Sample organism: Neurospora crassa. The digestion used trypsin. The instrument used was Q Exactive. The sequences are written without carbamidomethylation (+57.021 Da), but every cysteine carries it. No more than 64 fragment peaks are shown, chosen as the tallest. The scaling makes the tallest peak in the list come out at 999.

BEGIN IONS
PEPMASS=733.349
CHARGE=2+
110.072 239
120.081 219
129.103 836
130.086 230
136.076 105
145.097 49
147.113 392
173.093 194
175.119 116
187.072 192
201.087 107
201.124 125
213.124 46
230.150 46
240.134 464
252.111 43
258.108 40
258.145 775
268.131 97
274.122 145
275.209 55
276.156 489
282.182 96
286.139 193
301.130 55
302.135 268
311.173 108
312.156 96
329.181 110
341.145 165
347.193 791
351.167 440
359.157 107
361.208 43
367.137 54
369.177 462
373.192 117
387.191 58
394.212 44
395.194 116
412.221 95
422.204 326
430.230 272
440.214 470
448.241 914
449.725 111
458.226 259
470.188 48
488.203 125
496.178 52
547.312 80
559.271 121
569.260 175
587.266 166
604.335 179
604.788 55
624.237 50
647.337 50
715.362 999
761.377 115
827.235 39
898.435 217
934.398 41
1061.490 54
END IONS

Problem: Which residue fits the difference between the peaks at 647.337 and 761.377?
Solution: A residue mass of 114.043, that of asparagine (N), matches the observed gap of 114.040.

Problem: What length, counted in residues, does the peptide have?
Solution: Residue count: 12.

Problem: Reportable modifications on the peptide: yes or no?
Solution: None.

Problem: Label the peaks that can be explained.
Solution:
| m/z | ion |
|---|---|
| 147.11 | y1 +K |
| 275.21 | y2 +K |
| 647.34 | y5 +DEQ |
| 761.38 | y6 +N |
| 898.44 | y7 +H |
| 449.73 | y7 2+ |
| 1061.49 | y8 +Y |
| 604.79 | y9 2+ +F |
| 258.15 | b3 +SGI |
| 934.40 | b8 |
| 129.10 | y1-H2O |
| 130.09 | y1-NH3 |
| 240.13 | b3-H2O |
| 230.15 | a3 |
| 367.14 | internal HND |
| 496.18 | internal HNDE |
| 110.07 | immonium H |
| 120.08 | immonium F |
| 136.08 | immonium Y |

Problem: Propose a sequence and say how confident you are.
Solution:
* SGIFYHNDEQKK, good

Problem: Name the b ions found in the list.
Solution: b3 and b8.

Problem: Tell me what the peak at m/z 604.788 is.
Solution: Identity of m/z 604.788: y9 2+ - the last 9 residues (FYHNDEQKK), charge 2+.

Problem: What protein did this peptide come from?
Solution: peptide-methionine (S)-S-oxide reductase (NCU10029, Q7S0E9), residues 132 to 143.